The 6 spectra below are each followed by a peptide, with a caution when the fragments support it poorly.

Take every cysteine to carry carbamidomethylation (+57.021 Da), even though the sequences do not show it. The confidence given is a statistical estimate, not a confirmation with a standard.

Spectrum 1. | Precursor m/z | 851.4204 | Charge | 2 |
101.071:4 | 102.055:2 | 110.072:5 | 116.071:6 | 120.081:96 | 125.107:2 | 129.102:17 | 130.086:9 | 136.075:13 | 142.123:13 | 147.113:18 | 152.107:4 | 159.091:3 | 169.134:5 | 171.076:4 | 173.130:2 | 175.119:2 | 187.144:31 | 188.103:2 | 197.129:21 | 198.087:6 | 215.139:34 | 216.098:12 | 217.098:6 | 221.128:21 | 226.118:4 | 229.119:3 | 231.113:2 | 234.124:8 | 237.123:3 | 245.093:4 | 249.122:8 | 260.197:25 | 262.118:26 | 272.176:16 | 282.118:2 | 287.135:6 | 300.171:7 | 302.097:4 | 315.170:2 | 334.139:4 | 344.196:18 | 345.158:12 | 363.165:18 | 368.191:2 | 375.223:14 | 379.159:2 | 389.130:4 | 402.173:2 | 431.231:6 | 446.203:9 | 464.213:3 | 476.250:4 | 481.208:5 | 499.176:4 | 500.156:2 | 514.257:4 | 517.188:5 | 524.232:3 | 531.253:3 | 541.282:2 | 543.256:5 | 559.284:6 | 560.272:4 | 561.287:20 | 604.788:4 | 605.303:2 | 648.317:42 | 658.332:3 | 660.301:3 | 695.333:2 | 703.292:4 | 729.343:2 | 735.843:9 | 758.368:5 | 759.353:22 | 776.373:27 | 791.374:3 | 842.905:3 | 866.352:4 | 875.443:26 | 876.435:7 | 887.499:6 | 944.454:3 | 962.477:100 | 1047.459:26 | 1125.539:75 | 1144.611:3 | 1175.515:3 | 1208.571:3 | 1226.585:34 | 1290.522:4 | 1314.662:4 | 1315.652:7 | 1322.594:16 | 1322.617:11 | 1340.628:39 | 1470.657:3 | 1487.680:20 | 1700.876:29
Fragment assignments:
y(1) +K 147.113
y(2) +L 260.197
y(3) +D 375.223
y(5) +GE 561.287
y(6) +S 648.317
y(7) +Q 776.373
y(8) +V 875.443
y(9) +S 962.477
y(10) +Y 1125.539
y(11) +T 1226.585
y(12) +N 1340.628
b(2) +LT 215.139
b(4) +FN 476.250
y(1)-H2O 129.102
y(1)-NH3 130.086
y(7)-H2O 758.368
y(7)-NH3 759.353
y(11)-H2O 1208.571
y(11)-H2O^2 604.788
y(12)-H2O 1322.617
y(13)-NH3 1470.657
y(13)-NH3^2 735.843
b(2)-H2O 197.129
b(3)-H2O 344.196
b(5)-H2O 559.284
b(5)-NH3 560.272
a(2) 187.144
parent-NH3^2 842.905
NT-CO internal 188.103
NT-H2O internal 198.087
NT internal 216.098
TF-CO internal 221.128
DL internal 229.119
TF-H2O internal 231.113
FN-CO internal 234.124
TF internal 249.122
FN internal 262.118
GED internal 302.097
TFN-H2O internal 345.158
TFN internal 363.165
NTY internal 379.159
SGED internal 389.130
TFNT internal 464.213
immonium Q 101.071
immonium E 102.055
immonium F 120.081
immonium Y 136.075
Call: LTFNTYSVQSGEDLK - secure
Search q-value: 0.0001
Protein match: Titin isoform X1 (ttn.2, A0AC58GHF7)

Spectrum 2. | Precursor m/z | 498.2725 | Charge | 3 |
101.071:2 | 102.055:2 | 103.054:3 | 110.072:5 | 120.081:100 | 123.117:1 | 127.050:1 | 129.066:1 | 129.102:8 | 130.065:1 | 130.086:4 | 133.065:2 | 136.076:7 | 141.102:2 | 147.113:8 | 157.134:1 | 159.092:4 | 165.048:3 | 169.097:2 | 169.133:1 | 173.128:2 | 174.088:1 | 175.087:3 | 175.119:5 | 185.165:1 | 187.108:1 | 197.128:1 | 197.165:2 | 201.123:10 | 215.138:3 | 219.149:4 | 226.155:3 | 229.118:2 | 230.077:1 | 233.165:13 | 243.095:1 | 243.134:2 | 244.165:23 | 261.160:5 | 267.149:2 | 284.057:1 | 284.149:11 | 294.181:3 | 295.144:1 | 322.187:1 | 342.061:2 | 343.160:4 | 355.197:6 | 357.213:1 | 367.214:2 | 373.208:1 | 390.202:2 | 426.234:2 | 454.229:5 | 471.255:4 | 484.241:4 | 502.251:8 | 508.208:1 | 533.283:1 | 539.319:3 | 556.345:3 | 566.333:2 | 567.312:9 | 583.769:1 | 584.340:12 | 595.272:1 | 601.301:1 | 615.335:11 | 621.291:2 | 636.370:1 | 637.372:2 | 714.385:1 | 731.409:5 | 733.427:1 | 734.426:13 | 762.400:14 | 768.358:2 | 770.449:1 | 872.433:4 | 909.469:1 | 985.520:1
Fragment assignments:
y(1) +K 147.113
y(2) +P 244.165
y(3) +E 373.208
y(3)^2 187.108
y(4) +E 502.251
y(5) +I 615.335
y(6) +F 762.400
y(7) +F 909.469
b(3) +KLD 357.213
b(4) +N 471.255
b(5) +L 584.340
b(6) +F 731.409
y(1)-H2O 129.102
y(1)-NH3 130.086
y(2)-H2O 226.155
y(3)-H2O 355.197
y(4)-H2O 484.241
b(4)-NH3 454.229
b(5)-H2O 566.333
b(5)-NH3 567.312
b(6)-NH3 714.385
a(5) 556.345
LD-CO internal 201.123
IE-CO internal 215.138
LD internal 229.118
DN internal 230.077
LF-CO internal 233.165
IE internal 243.134
LF internal 261.160
FF-CO internal 267.149
FF internal 295.144
LDN internal 343.160
FIE internal 390.202
immonium E 102.055
immonium F 120.081
Call: KLDNLFFIEEPK - secure
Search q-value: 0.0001
Protein match: Titin isoform X1 (ttn.1, A0AC58GHJ4)

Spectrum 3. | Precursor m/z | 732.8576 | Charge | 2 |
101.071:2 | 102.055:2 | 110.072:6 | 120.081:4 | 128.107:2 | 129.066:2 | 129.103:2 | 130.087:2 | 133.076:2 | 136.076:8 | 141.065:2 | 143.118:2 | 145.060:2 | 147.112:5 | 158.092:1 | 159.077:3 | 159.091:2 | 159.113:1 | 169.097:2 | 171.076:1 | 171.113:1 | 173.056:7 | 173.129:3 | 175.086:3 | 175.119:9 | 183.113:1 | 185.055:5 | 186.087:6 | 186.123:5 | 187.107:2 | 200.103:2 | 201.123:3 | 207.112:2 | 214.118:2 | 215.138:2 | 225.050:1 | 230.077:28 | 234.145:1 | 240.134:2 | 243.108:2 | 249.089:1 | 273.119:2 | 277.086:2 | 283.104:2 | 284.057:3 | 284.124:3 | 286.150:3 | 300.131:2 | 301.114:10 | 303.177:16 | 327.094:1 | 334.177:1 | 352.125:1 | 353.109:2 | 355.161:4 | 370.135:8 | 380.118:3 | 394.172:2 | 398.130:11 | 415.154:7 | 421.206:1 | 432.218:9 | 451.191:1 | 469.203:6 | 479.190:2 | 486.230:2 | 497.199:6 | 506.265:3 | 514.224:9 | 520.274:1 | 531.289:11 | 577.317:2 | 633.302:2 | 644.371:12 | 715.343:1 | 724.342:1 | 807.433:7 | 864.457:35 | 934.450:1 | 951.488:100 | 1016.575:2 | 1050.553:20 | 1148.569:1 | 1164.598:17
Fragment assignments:
y(1) +R 175.119
y(2) +Q 303.177
y(3) +E 432.218
y(4) +V 531.289
y(5) +I 644.371
y(6) +Y 807.433
y(7) +G 864.457
y(8) +S 951.488
y(9) +V 1050.553
y(10) +N 1164.598
b(2) +DG 173.056
b(3) +G 230.077
b(4) +A 301.114
b(5) +N 415.154
b(6) +V 514.224
y(1)-NH3 158.092
y(2)-NH3 286.150
y(8)-NH3 934.450
b(4)-H2O 283.104
b(5)-NH3 398.130
b(6)-NH3 497.199
a(2) 145.060
a(4) 273.119
a(6) 486.230
parent-NH3^2 724.342
GA internal 129.066
VS-CO internal 159.113
VS-H2O internal 169.097
AN internal 186.087
NV-CO internal 186.123
VS internal 187.107
NV internal 214.118
GAN internal 243.108
GGAN internal 300.131
GYI internal 334.177
SGYI internal 421.206
immonium Q 101.071
immonium E 102.055
immonium Y 136.076
Call: DGGANVSGYIVEQR - secure
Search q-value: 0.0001
Protein match: Titin isoform X1 (ttn.2, A0AC58GHF7)

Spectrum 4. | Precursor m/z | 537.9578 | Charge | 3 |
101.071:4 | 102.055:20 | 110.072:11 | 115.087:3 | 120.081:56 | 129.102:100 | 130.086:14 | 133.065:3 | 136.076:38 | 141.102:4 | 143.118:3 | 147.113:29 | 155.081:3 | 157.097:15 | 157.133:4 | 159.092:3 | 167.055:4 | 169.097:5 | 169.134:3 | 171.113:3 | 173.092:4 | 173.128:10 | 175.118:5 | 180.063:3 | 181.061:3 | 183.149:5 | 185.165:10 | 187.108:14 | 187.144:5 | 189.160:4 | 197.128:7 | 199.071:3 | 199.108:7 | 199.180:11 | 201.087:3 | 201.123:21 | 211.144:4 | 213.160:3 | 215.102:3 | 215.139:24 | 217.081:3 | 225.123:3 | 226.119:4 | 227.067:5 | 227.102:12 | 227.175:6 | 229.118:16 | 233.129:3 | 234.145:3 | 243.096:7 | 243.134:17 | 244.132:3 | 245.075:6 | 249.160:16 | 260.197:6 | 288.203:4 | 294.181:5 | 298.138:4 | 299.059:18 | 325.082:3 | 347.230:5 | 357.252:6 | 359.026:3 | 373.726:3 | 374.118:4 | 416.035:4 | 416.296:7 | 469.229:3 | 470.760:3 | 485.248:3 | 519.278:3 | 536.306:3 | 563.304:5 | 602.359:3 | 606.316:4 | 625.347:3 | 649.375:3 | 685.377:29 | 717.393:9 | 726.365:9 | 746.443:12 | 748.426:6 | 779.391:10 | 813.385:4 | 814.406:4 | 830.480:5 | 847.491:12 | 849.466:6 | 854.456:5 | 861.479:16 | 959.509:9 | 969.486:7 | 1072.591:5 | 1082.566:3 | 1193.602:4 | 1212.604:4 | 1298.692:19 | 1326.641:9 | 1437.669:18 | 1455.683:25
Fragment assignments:
y(1) +K 147.113
y(3) +LR 416.296
y(5) +AD 602.359
y(6) +D 717.393
y(7) +L 830.480
y(8) +E 959.509
y(9) +I 1072.591
y(11) +PE 1298.692
y(12)^2 +A 685.377
b(2) +LE 243.134
y(1)-H2O 129.102
y(1)-NH3 130.086
b(2)-H2O 225.123
a(2) 215.139
immonium E 102.055
Call: LEAPEIELDADLRK - uncertain; or IEAPEIELDADLRK - uncertain

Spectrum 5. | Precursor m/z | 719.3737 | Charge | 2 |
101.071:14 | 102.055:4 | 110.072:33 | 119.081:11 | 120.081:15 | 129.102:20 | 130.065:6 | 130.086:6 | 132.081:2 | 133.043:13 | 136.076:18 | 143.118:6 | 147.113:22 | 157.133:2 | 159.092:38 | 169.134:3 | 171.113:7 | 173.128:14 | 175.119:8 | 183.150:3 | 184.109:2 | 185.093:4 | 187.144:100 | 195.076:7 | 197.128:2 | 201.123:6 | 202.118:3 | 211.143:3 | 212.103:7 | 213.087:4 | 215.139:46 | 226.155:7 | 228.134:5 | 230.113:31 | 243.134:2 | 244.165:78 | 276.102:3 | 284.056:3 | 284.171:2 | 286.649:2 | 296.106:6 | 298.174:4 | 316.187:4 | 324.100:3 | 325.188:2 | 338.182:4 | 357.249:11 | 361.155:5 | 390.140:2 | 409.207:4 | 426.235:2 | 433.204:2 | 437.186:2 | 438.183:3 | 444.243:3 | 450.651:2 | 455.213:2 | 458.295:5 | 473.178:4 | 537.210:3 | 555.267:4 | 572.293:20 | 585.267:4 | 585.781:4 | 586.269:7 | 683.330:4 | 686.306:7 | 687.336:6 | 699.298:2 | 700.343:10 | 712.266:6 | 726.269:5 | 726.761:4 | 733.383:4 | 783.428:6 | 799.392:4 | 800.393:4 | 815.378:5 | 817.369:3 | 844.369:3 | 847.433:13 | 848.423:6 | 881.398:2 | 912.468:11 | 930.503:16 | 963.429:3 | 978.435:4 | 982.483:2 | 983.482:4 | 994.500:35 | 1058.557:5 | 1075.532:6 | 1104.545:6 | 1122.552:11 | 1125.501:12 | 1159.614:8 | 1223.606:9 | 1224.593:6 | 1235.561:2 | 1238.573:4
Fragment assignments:
y(1) +K 147.113
y(2) +P 244.165
y(3) +L 357.249
y(4) +T 458.295
y(6) +M(ox)Q 733.383
y(7) +N 847.433
y(8) +F 994.500
y(9) +Q 1122.552
y(10) +T 1223.606
b(2) +TL 215.139
b(3) +T 316.187
b(4) +Q 444.243
y(1)-H2O 129.102
y(1)-NH3 130.086
y(2)-H2O 226.155
y(8)-CH4SO 930.503
y(9)-CH4SO 1058.557
y(9)-H2O 1104.545
y(10)-CH4SO 1159.614
b(2)-H2O 197.128
b(3)-H2O 298.174
b(4)-H2O 426.235
b(6)-H2O 687.336
b(8)-NH3 963.429
a(2) 187.144
LP-CO internal 183.150
TQ-CO internal 202.118
LP internal 211.143
TQ-H2O internal 212.103
TQ internal 230.113
M(ox)Q internal 276.102
QFNM(ox) internal 537.210
immonium Q 101.071
immonium F 120.081
Call: TLTQFNM(ox)QTLPK - secure
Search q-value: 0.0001
Protein match: Eukaryotic translation initiation factor 3 subunit D (eif3d, Q6TH15)

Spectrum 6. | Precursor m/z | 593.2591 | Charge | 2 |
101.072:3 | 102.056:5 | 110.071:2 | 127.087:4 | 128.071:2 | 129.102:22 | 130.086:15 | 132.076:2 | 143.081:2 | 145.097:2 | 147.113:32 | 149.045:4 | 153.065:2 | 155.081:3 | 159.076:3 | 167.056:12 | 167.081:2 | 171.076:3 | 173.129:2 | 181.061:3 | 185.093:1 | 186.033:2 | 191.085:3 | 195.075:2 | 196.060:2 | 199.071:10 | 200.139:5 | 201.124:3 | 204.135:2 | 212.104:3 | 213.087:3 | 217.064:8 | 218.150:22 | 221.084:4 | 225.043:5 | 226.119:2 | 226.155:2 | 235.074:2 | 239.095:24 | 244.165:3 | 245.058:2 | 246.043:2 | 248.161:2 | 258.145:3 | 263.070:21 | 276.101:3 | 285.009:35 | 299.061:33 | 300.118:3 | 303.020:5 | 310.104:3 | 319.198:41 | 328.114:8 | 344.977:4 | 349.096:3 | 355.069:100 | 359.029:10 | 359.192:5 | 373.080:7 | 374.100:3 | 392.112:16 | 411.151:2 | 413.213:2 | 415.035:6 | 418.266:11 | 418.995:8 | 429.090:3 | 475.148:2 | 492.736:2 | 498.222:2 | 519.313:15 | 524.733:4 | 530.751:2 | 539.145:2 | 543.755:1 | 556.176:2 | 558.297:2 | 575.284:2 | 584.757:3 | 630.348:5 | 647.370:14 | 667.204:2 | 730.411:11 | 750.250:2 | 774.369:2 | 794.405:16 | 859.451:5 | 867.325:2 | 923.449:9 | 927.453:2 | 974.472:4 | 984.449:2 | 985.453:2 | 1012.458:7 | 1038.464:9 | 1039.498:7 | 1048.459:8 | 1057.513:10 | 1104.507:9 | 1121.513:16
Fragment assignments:
y(1) +K 147.113
y(2) +A 218.150
y(3) +T 319.198
y(4) +V 418.266
y(5) +T 519.313
y(6) +Q 647.370
y(7) +M(ox) 794.405
y(8) +E 923.449
b(2) +M(ox)D 263.070
b(3) +E 392.112
b(4) +M(ox) 539.145
b(5) +Q 667.204
b(7) +TV 867.325
y(1)-H2O 129.102
y(1)-NH3 130.086
y(2)-H2O 200.139
y(2)-NH3 201.124
y(6)-NH3 630.348
y(7)-CH4SO 730.411
y(8)-CH4SO 859.451
y(9)-CH4SO 974.472
b(2)-CH4SO 199.071
b(2)-H2O 245.058
b(3)-CH4SO 328.114
b(3)-H2O 374.100
b(4)-CH4SO 475.148
b(6)-H2O 750.250
a(2) 235.074
immonium Q 101.072
immonium E 102.056
Call: M(ox)DEM(ox)QTVTAK - secure
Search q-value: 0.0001

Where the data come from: Biological source: Danio rerio. Proteins were cut into peptides with trypsin. The instrument in this experiment was Q Exactive. Fragment peaks have been charge-reduced to 1+ wherever their charge could be determined.